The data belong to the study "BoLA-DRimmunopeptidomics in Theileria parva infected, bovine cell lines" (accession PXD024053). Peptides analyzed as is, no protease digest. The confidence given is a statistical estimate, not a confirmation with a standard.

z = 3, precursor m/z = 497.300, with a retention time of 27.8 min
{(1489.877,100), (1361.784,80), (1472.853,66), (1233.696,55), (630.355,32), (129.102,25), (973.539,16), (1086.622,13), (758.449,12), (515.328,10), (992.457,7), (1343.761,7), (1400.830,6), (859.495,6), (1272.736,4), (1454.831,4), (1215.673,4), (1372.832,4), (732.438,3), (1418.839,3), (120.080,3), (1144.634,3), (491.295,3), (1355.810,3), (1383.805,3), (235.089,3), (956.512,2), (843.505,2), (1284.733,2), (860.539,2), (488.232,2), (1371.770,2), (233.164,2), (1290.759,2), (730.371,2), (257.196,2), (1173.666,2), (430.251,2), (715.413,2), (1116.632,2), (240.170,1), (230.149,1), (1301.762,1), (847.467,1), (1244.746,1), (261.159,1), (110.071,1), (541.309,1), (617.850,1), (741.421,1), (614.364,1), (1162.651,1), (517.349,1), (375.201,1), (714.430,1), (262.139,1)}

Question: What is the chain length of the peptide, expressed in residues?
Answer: A total of 13 residues.

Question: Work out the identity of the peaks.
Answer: precursor at 1489.877, y12 at 1361.784, y11 at 1233.696, y6 at 630.355, b2^2+ at 129.102, y9 at 973.539, y10 at 1086.622, y7 at 758.449, y5 at 515.328, b12 at 1400.830, y8 at 859.495, y11-H2O at 1215.673, a12 at 1372.832, b6 at 732.438, immonium F at 120.080, precursor-H2O^3+ at 491.295, b12-NH3 at 1383.805, y9-NH3 at 956.512, b7-NH3 at 843.505, b11-NH3 at 1284.733, b7 at 860.539, internal FL-CO at 233.164, b2 at 257.196, y8^2+ at 430.251, b6-NH3 at 715.413, b2-NH3 at 240.170, internal TK at 230.149, b11 at 1301.762, internal FL at 261.159, y7-NH3 at 741.421, b5-NH3 at 614.364, b4 at 517.349, internal FLN at 375.201, b6-H2O at 714.430

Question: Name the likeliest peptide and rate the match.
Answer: KKFLNTKDGRLVA 0.99